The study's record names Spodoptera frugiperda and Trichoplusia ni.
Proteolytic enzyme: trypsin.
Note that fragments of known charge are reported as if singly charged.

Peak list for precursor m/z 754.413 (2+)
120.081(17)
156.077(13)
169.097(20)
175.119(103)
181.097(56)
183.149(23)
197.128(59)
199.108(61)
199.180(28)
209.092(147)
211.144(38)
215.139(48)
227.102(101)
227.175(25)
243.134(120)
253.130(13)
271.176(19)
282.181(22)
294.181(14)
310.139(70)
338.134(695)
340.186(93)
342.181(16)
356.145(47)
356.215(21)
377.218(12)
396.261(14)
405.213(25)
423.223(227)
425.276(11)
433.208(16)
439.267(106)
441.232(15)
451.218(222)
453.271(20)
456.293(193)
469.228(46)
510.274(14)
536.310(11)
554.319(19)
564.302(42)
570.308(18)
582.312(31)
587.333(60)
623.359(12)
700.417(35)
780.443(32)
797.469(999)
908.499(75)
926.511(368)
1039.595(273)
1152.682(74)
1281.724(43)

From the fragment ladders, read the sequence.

Neutral precursor mass: 1506.811 Da, from m/z 754.413 at charge 2+.

y ions in order from the C-terminus, measured from water plus a proton (19.018):
y1 175.119: +156.101 = R
y(n) 456.293: +281.174 = a gap (residues unknown)
y(n) 587.333: +131.040 = M
y(n) 700.417: +113.084 = L/I
y(n) 797.469: +97.052 = P
y(n) 926.511: +129.042 = E
y(n) 1039.595: +113.084 = L/I
y(n) 1152.682: +113.087 = L/I
y(n) 1281.724: +129.042 = E
Remainder from the last y ion to MH+: 226.09 = a gap, perhaps E + P

b ladder as read from the N-terminus, with a proton (1.007) as the base:
b2 227.102: +226.095 = a gap, perhaps E + P
b3 356.145: +129.043 = E
b4 469.228: +113.083 = L/I
b5 582.312: +113.084 = L/I

That gives (226.095 Da)ELLEPLM(281.174 Da)R; these steps do not settle the rest. Leu and Ile weigh the same, so both are written L.

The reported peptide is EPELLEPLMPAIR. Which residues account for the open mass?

226.095 = EP (calculated 226.095)
281.174 = PAI (calculated 281.174)
Calculated mass 1506.812 Da; observed 1506.811 Da.

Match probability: 99%
Annotated peaks: y7 797.47; b3-H2O 338.13; y8 926.51; y9 1039.60; b4-H2O 451.22; y4 456.29; b2-H2O 209.09; internal-EL 243.13; y4-NH3 439.27; y1 175.12; b2 227.10; internal-PEL 340.19; y8-H2O 908.50; y10 1152.68; a2 199.11; y5 587.33; internal-EL-CO 215.14; b3 356.15; b4 469.23; y11 1281.72; b5-H2O 564.30; internal-PL 211.14; y6 700.42; y7-NH3 780.44; b5 582.31; internal-LL-CO 199.18; internal-LL 227.18; internal-PL-CO 183.15; internal-PAI 282.18; internal-ELL 356.22; internal-PA 169.10; internal-PELL 453.27; a5 554.32; y2-NH3 271.18; y5-NH3 570.31; a4 441.23; internal-PLMPA 510.27; internal-PLMPAI 623.36